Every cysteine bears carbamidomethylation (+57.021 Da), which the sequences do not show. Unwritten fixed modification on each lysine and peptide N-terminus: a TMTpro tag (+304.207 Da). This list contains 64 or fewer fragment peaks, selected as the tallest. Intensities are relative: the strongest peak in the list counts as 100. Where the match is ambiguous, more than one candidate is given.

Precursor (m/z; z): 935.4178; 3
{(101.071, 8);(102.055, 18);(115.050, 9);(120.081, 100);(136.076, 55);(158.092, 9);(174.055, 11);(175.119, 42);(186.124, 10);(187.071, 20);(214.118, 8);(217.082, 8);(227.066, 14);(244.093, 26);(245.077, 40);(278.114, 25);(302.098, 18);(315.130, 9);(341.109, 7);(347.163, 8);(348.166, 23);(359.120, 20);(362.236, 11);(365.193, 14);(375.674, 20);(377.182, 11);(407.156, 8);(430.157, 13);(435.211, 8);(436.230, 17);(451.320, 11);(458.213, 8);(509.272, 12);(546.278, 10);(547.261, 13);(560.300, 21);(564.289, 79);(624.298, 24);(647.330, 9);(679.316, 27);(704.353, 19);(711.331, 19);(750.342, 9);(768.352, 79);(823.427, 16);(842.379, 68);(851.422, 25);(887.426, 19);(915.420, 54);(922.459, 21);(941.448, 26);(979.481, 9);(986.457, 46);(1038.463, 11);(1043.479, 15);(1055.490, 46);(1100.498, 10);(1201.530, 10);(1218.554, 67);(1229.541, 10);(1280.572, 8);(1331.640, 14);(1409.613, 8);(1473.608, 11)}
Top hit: GM[Oxidation]DSGFAGGEDEIYNVYDQAW[Trp->Kynurenin]R
P(correct): 0.90
Other contenders: none
Monoisotopic mass: 2803.2356 Da
Measured neutral mass: 2803.232 Da
Residues whose order the peaks leave open: D11-E12
What each peak is: 101.071 -> Q immonium; 102.055 -> E immonium; 115.050 -> internal-GG; 120.081 -> F immonium; 136.076 -> Y immonium; 158.092 -> y1-NH3; 175.119 -> y1; 186.124 -> internal-NV-CO; 187.071 -> internal-GE; 214.118 -> internal-NV; 217.082 -> internal-ED-CO; 227.066 -> internal-ED-H2O; 244.093 -> internal-DQ; 245.077 -> internal-ED; 278.114 -> internal-YN; 302.098 -> internal-GED; 315.130 -> internal-DQA; 348.166 -> y2-NH3; 359.120 -> internal-GGED; 362.236 -> b1; 365.193 -> y2; 377.182 -> internal-YNV; 407.156 -> internal-YDQ; 436.230 -> y3; 509.272 -> b2; 546.278 -> y4-H2O; 547.261 -> y4-NH3; 560.300 -> b3-CH4SO; 564.289 -> y4; 624.298 -> b3; 647.330 -> b4-CH4SO; 679.316 -> y5; 704.353 -> b5-CH4SO; 711.331 -> b4; 750.342 -> b5-H2O; 768.352 -> b5; 842.379 -> y6; 851.422 -> b6-CH4SO; 887.426 -> a6; 915.420 -> b6; 922.459 -> b7-CH4SO; 941.448 -> y7; 979.481 -> b8-CH4SO; 986.457 -> b7; 1038.463 -> y8-NH3; 1043.479 -> b8; 1055.490 -> y8; 1100.498 -> b9; 1201.530 -> y9-NH3; 1218.554 -> y9; 1229.541 -> b10; 1280.572 -> b11-CH4SO; 1331.640 -> y10; 1409.613 -> b12-CH4SO; 1473.608 -> b12

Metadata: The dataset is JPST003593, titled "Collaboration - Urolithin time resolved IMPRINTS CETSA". The biological source of the sample is Homo sapiens. Enzyme: trypsin. Instrument: Q Exactive (fragmentation by HCD).